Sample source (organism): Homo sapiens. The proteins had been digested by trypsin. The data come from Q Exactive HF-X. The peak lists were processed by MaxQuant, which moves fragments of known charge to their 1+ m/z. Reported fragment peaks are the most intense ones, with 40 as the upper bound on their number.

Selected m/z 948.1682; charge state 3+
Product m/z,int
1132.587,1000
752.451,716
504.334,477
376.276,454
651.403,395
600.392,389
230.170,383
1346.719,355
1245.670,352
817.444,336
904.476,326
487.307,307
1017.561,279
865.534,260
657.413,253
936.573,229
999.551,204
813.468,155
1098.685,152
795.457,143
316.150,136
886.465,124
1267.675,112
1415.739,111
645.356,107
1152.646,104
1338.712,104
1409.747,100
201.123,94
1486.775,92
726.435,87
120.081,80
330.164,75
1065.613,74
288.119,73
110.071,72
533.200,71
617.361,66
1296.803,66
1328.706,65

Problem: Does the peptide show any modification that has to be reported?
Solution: Yes. To be listed: a TMT 6/10/11-plex tag on the N-terminus, carbamidomethylation on C6 and a TMT 6/10/11-plex tag on K23.

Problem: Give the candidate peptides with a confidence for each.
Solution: (tmt)-GSLLGC(cam)SIDITSAADSEAITFQK(tmt)
Probability: 0.99

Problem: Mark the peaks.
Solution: {"120.08": "imm. F", "201.12": "SL internal", "230.17": "whole tag", "288.12": "SEA internal", "316.15": "SID internal", "330.16": "DIT internal", "376.28": "y1", "487.31": "b3", "504.33": "y2", "600.39": "b4", "651.40": "y3", "657.41": "b5", "752.45": "y4", "817.44": "b6", "865.53": "y5", "886.47": "b7-H2O", "904.48": "b7", "936.57": "y6", "999.55": "b8-H2O", "1017.56": "b8", "1065.61": "y7", "1132.59": "b9", "1152.65": "y8", "1245.67": "b10", "1267.68": "y9", "1328.71": "b11-H2O", "1338.71": "y10", "1346.72": "b11", "1409.75": "y11", "1415.74": "b12-H2O", "1486.78": "b13-H2O"}

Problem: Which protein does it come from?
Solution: Calpain-2 catalytic subunit (CAPN2, P17655), residues 235 to 257.